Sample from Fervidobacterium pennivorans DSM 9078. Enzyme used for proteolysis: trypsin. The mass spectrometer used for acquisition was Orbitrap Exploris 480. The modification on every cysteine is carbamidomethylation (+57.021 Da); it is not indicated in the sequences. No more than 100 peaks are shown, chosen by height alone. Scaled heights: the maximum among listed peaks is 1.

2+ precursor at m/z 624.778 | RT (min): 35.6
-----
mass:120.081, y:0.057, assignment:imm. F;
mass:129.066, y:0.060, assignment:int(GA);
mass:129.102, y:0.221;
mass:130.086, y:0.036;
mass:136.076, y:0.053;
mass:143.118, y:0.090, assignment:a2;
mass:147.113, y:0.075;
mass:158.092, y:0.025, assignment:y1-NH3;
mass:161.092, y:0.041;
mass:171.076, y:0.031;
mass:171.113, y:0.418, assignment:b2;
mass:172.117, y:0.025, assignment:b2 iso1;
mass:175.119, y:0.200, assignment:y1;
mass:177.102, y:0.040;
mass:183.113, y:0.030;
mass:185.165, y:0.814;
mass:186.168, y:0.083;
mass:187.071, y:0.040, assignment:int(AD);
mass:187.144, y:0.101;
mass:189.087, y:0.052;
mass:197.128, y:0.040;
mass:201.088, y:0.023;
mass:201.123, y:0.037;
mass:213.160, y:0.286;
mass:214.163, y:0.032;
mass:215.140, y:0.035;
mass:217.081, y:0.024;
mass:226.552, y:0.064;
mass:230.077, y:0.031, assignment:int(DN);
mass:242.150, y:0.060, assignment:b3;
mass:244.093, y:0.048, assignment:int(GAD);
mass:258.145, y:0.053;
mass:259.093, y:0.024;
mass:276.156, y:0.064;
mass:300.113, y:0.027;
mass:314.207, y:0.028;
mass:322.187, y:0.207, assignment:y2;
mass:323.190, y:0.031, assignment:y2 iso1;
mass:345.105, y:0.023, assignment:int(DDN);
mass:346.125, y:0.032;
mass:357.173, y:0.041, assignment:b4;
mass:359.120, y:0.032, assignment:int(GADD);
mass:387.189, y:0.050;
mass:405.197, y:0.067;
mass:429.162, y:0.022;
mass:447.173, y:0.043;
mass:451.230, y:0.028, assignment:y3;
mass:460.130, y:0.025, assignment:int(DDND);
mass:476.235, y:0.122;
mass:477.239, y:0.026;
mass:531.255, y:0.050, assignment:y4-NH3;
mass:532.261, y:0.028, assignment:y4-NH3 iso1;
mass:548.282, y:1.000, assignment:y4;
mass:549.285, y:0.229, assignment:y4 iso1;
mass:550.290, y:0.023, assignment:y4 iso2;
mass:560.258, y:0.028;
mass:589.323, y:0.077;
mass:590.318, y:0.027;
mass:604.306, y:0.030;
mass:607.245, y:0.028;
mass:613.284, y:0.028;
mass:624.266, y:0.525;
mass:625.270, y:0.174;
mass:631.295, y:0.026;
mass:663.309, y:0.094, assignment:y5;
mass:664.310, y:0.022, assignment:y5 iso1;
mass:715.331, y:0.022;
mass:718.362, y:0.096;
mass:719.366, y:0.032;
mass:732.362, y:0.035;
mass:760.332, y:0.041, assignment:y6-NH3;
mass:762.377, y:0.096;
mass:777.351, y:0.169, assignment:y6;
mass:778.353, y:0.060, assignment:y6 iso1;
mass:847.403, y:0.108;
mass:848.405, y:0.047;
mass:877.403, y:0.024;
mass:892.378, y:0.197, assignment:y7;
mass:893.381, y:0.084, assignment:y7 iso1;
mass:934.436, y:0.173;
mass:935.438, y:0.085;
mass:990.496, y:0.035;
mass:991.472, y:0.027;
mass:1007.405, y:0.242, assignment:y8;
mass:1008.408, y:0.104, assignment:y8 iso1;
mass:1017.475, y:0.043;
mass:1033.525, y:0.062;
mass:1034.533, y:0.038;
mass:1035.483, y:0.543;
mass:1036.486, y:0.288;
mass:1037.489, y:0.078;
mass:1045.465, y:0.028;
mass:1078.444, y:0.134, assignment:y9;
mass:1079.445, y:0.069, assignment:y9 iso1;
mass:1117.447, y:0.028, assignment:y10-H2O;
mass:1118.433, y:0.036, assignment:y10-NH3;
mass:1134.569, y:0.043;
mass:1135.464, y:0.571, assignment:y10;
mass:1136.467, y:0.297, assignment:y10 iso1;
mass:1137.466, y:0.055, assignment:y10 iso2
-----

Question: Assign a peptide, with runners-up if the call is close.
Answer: IGADDNDPEFR
Conf.: 99%